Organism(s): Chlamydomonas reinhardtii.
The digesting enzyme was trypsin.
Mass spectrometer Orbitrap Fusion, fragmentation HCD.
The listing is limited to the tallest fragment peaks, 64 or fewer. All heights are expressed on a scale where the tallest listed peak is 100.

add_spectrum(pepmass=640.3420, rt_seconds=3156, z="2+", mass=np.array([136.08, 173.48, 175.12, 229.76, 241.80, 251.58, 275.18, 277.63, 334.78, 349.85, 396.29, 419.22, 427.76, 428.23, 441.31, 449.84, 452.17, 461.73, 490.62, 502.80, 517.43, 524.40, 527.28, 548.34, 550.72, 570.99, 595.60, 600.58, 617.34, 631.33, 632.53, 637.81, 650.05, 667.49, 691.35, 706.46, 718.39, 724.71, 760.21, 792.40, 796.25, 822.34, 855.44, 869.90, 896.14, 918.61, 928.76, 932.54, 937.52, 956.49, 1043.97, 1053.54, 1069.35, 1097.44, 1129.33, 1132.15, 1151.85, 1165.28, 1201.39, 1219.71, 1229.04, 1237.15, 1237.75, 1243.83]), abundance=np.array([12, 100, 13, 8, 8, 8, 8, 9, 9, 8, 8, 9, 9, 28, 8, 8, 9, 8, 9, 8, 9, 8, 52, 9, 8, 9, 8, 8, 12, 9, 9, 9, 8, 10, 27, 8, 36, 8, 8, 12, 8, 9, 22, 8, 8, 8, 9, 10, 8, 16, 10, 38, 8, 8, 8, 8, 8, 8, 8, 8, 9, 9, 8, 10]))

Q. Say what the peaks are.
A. 175.12 -> y1 +R | 617.34 -> y5 | 718.39 -> y6 +T | 855.44 -> y7 +H | 428.23 -> y7++ | 956.49 -> y8 +T | 1053.54 -> y9 +P | 527.28 -> y9++ | 419.22 -> y7-H2O++ | 631.33 -> prec-H2O++

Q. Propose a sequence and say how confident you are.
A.
1. [Acetyl]-ALPTHTSLQNR (0.99)